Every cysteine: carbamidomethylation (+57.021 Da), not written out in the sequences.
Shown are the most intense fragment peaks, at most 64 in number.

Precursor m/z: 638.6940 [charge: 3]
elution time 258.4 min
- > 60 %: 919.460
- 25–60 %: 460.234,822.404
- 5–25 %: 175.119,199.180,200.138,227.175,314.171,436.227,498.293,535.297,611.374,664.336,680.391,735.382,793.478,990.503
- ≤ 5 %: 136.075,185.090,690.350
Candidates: {"ILLEAALSIAPSAEVFNR": "99%"}
PTMs: none
Elemental formula: C87H144N22O26
Calculated monoisotopic mass: 1913.0622 Da
Share of listed intensity explained: 87%
Backbone bonds with an ion: 10 of 17
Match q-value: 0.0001
Protein's organism: Pseudomonas putida
Measured neutral mass: 1913.060 Da
Order taken from the database: L3-A6, L7-I9, F16-N17
Interpreted peaks: 175.119: y1; 185.090: int(PS); 199.180: a2; 227.175: b2; 314.171: int(LEA); 436.227: y3; 460.234: y8(2+); 535.297: y4; 611.374: b6; 664.336: y5; 735.382: y6; 793.478: b8-H2O; 822.404: y7; 919.460: y8; 990.503: y9

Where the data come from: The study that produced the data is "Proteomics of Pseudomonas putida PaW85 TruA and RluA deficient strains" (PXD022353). This one is from Pseudomonas putida KT2440. Sample details: strain: PaW85 (KT2440 isogenic); material: whole cells; genotype: truA deletion; medium: M9 glucose + casamino acids; time: mid-log phase. Digestion enzyme: trypsin. Recorded on LTQ Orbitrap XL.